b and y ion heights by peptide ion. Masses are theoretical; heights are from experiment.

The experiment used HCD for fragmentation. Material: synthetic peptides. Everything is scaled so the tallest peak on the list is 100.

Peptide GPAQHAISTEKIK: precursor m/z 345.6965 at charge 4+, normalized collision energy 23
409.235 | 100 y11^3
513.801 | 30 y9^2
441.586 | 17 y12^3
147.113 | 15 y1
705.414 | 14 y6
155.081 | 11 b2
445.271 | 9 y8^2
517.334 | 8 y4
388.292 | 8 y3
618.382 | 8 y5
353.211 | 7 y6^2
409.753 | 6 y7^2
342.870 | 6 y9^3
260.197 | 4 y2
246.122 | 4 b5^2
818.498 | 3 y7
309.695 | 3 y5^2
577.830 | 3 y10^2
491.236 | 2 b5

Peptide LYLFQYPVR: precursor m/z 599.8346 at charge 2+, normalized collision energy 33
922.515 | 100 y7
809.430 | 84 y6
277.155 | 80 b2
662.362 | 50 y5
534.303 | 34 y4
175.119 | 21 y1
371.240 | 20 y3
1085.578 | 17 y8
390.239 | 13 b3
274.187 | 3 y2

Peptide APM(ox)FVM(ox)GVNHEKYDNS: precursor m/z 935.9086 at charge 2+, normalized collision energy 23
883.387 | 100 b15^2
826.366 | 87 b14^2
851.864 | 47 y14^2
768.852 | 45 b13^2
900.390 | 35 y15^2
687.321 | 24 b12^2
562.269 | 24 b5
1309.548 | 23 y11
626.278 | 23 y5
1006.422 | 21 y8
892.380 | 21 y7
709.305 | 21 b6
1162.512 | 20 y10
498.183 | 18 y4
463.201 | 16 b4
865.395 | 16 b8
755.321 | 13 y6
1245.539 | 12 b11
1373.634 | 12 b12
1555.685 | 7 y13
1408.616 | 6 y12
778.346 | 6 y13^2
1116.496 | 6 b10
979.438 | 6 b9
316.133 | 5 b3
220.093 | 5 y2
1105.491 | 4 y9
169.097 | 4 b2
335.120 | 3 y3